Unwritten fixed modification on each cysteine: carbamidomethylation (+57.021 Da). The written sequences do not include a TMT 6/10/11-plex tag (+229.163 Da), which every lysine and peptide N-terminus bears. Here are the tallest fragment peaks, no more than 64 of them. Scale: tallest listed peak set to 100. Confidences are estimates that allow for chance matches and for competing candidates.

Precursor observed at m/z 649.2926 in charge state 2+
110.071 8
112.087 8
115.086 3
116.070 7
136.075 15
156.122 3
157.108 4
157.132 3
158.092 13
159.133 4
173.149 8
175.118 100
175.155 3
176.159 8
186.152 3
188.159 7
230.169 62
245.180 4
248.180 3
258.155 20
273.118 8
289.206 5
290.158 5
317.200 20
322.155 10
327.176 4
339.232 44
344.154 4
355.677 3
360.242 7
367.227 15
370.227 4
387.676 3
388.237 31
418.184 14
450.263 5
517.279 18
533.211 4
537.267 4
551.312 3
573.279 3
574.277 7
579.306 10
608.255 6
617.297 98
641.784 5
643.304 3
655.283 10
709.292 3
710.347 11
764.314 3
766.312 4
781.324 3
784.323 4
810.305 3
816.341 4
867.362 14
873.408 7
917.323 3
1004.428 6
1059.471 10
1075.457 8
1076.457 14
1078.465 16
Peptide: HM[Oxidation]EMYADR
Posterior probability: 0.99
Precursor error: -6.7 ppm
Backbone bonds with an ion: 5 of 7
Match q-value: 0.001
From protein: Acetyl-CoA carboxylase 1 (Acaca, Q5SWU9)
Assigned peaks: 110.071 = immonium H, 112.087 = immonium R-NH3, 136.075 = immonium Y, 157.108 = y1-H2O, 158.092 = y1-NH3, 175.118 = y1, 230.169 = intact tag, 273.118 = y2-NH3, 339.232 = a1, 344.154 = y3-NH3, 367.227 = b1, 387.676 = b4(2+), 450.263 = b2-CH4SO, 579.306 = b3-CH4SO, 617.297 = parent-CH4SO(2+), 643.304 = b3, 655.283 = y5, 710.347 = b4-CH4SO, 766.312 = y6-H2O, 784.323 = y6, 867.362 = y7-CH4SO, 873.408 = b5-CH4SO, 1059.471 = b7-CH4SO

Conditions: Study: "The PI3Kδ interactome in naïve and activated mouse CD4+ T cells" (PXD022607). The sample material stems from Mus musculus. Conditions of this sample: material: CD4+ T cell blasts; extract: streptavidin affinity purification; mixed: p110δ-AviTag vs control pull-down, unstimulated vs TCR-stimulated. Digest: trypsin. Spectra were recorded on Q Exactive Plus using HCD fragmentation.